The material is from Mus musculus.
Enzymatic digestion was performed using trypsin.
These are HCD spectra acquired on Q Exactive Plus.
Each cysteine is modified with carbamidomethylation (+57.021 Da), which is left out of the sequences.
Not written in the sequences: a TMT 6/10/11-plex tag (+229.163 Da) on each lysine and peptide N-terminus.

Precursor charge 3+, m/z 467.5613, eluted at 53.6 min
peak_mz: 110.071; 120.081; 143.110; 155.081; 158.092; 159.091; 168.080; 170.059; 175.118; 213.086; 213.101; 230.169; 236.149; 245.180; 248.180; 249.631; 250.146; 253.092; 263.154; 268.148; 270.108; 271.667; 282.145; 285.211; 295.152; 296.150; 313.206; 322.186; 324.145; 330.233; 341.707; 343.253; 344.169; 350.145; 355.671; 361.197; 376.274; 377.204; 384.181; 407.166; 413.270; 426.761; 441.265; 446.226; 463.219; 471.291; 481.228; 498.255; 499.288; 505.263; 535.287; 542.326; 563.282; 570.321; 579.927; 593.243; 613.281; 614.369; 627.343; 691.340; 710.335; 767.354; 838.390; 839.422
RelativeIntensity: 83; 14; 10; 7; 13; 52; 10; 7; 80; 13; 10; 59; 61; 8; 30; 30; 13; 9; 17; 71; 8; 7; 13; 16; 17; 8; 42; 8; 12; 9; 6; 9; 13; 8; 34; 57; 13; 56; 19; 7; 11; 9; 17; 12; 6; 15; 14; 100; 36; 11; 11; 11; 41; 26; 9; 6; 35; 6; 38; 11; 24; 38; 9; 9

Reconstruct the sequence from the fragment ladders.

The precursor has m/z 467.5613 and charge 3+, which gives a neutral mass of 1399.662 Da.

y series (read from the C-terminus; start 19.018, water plus a proton):
y1 175.118: +156.100 = R
y2 361.197: +186.079 = W
y3 498.255: +137.058 = H
y4 613.281: +115.026 = D
y5 710.335: +97.054 = P
y6 767.354: +57.019 = G
y7 838.390: +71.036 = A
MH+ minus the last y ion: 562.28 = possibly M(+15.99) + W, after taking off the terminal +229.16 (order not shown)

We read the b series from the N-terminus, starting from a proton (1.007):
b1 377.204: +376.197 = M(+15.99) with the terminal +229.16
b2 563.282: +186.078 = W
b? 691.340: +128.058 = possibly Q, or A + G (order not shown)

For the matched peptide, M(+15.99)WAGPDHWR, the calculated mass is 1399.666 Da.

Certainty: very strong, 99%
Fragment assignments: immonium H = 110.07; int(GP) = 155.08; y1-NH3+ = 158.09; immonium W = 159.09; y1+ = 175.12; int(PD) = 213.09; tag ion = 230.17; y3++ = 249.63; int(DH) = 253.09; int(GPD) = 270.11; int(HW-CO) = 296.15; int(HW) = 324.15; y2-NH3+ = 344.17; int(PDH) = 350.15; y5++ = 355.67; y2+ = 361.20; b1+ = 377.20; y6++ = 384.18; int(GPDH) = 407.17; precursor-CH4SO+++ = 446.23; y3-NH3+ = 481.23; y3+ = 498.26; b2-CH4SO+ = 499.29; a2+ = 535.29; b2+ = 563.28; b3-CH4SO+ = 570.32; y4+ = 613.28; b4-CH4SO+ = 627.34; b4+ = 691.34; y5+ = 710.34; y6+ = 767.35; y7+ = 838.39; b6-CH4SO+ = 839.42